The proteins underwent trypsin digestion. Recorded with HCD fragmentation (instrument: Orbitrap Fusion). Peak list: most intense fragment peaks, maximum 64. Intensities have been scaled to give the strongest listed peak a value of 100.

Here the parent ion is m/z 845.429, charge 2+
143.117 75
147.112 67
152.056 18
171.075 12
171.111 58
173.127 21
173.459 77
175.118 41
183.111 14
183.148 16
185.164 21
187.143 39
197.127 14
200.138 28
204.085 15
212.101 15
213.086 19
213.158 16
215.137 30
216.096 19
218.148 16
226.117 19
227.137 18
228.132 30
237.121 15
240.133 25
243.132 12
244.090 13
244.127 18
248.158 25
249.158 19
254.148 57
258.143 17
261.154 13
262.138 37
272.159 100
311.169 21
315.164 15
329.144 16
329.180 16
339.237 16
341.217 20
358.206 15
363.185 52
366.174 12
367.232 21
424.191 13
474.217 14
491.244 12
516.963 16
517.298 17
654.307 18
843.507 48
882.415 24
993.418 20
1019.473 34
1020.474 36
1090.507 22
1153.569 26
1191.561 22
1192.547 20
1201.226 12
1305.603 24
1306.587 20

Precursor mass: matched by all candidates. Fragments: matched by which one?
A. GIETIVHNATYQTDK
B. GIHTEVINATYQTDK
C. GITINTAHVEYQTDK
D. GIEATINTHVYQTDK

C, namely GITINTAHVEYQTDK.

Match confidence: very high
Ion assignments: a2 (143.12), y1 (147.11), b2 (171.11), y2-H2O (244.13), b3-H2O (254.15), y2 (262.14), b3 (272.16), int. TIN-H2O (311.17), int. TIN (329.18), y3 (363.19), int. HVE (366.17), b4-H2O (367.23), int. NTAH (424.19), y4-NH3 (474.22), y4 (491.24), y5 (654.31), y7 (882.42), y8 (1019.47), y8 M+1 (1020.47), y9 (1090.51), y10 (1191.56), y11 (1305.60)